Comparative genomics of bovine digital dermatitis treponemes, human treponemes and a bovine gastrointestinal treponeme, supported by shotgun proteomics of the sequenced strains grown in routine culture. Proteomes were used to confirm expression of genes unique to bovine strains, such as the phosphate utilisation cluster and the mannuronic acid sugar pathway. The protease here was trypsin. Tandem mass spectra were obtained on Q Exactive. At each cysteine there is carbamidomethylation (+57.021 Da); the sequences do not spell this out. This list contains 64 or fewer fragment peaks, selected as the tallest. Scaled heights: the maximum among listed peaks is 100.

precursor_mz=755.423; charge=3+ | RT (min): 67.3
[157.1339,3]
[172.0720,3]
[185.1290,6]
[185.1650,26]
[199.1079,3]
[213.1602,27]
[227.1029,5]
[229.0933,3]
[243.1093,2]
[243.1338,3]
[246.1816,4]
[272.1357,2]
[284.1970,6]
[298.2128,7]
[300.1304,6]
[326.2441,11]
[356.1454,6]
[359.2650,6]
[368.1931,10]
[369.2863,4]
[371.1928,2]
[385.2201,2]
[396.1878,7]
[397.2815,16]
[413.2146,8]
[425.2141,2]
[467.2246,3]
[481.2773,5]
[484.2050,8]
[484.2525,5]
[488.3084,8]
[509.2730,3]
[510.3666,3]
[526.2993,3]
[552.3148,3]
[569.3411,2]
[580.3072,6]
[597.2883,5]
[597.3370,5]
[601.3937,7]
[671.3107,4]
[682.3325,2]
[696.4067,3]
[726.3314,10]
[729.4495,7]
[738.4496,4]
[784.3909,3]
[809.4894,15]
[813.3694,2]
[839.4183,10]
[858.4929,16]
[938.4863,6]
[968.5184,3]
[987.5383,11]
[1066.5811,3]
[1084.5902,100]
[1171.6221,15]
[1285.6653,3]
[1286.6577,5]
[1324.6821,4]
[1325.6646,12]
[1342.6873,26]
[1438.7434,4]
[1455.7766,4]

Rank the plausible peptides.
{"IVIALGGNALGNSPEEQLELVK": "99%"}

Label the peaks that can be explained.
157.13 internal-IA-CO
172.07 internal-GN
185.13 internal-IA
185.17 a2
199.11 internal-PE-CO
213.16 b2
227.10 internal-PE
229.09 internal-GGN
243.11 internal-GNA
243.13 internal-LE
246.18 y2
284.20 internal-VIA
298.21 internal-IAL
300.13 internal-GGNA
326.24 b3
356.15 internal-PEE
359.27 y3
369.29 a4
371.19 internal-EQL
397.28 b4
484.21 internal-PEEQ
488.31 y4
510.37 b5
597.29 internal-PEEQL
601.39 y5
726.33 internal-PEEQLE
729.45 y6
738.45 b8
809.49 b9
858.49 y7
987.54 y8
1066.58 y9-H2O
1084.59 y9
1171.62 y10
1285.67 y11
1324.68 y12-H2O
1325.66 y12-NH3
1342.69 y12
1438.74 y13-NH3
1455.78 y13

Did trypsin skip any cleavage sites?
No missed sites.

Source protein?
Carbamate kinase (yqeA, A0A0B7GV03, Treponema phagedenis), residues 5 to 26.